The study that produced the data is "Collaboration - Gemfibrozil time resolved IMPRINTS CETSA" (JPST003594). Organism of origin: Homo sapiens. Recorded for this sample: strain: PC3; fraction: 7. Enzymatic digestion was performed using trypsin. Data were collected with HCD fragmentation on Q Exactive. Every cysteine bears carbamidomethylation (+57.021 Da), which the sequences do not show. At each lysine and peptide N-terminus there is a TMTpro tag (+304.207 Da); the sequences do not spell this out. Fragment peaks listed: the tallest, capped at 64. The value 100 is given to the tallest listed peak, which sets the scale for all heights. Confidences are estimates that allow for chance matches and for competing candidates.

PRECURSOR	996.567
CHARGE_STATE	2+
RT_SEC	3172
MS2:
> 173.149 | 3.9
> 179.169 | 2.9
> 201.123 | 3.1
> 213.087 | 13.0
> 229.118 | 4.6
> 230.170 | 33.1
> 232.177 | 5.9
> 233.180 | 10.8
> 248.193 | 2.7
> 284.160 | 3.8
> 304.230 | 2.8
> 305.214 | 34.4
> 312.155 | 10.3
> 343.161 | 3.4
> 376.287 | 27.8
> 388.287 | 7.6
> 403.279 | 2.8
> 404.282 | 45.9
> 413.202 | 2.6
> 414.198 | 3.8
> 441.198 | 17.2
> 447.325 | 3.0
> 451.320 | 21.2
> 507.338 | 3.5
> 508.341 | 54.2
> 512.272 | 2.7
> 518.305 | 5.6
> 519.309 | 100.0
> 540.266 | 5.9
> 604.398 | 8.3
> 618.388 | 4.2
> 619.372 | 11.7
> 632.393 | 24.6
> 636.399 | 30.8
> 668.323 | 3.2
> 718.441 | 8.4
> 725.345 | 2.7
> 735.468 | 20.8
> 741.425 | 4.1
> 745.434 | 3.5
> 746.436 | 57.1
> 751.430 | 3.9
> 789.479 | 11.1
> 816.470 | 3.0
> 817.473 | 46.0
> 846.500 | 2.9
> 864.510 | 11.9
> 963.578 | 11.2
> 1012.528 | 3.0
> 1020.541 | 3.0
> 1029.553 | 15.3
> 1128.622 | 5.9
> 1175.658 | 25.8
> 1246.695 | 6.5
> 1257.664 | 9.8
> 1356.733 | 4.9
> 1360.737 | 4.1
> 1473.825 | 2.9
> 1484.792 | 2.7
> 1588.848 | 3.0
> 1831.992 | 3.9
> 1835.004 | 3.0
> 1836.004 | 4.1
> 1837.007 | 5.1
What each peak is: {"y1": 451.320, "y2": 508.341, "y3": 636.399, "y4": 735.468, "y5": 864.510, "y6": 963.578, "y8": 1175.658, "y9": 1246.695, "y10": 1360.737, "y11": 1473.825, "y12": 1588.848, "b1": 404.282, "b2": 519.309, "b3": 632.393, "b4": 746.436, "b5": 817.473, "b7": 1029.553, "b8": 1128.622, "b9": 1257.664, "b10": 1356.733, "b11": 1484.792, "y3-18": 618.388, "y3-17": 619.372, "y4-17": 718.441, "y5-18": 846.500, "b7-17": 1012.528, "a1": 376.287, "a3": 604.398, "a5": 789.479, "int DI-28": 201.123, "int PD": 213.087, "int DI": 229.118, "int PDV": 312.155, "int DIN": 343.161, "int DINA": 414.198, "int PDVE": 441.198, "int PDVEV": 540.266, "int PDVEVQ": 668.323, "cleaved tag": 305.214}
Top candidate: VDINAPDVEVQGK
How sure: almost certain, 99%
Not ruled out: n/a
PTMs: only the fixed ones
Elemental formula: C75[13C]14H148N18[15N]4O28
Share of listed intensity explained: 84%
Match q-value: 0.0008
Protein: Neuroblast differentiation-associated protein AHNAK (AHNAK, Q09666)
Protein positions: 3385-3397
Taxon: Homo sapiens
Precursor neutral mass: 1991.119 Da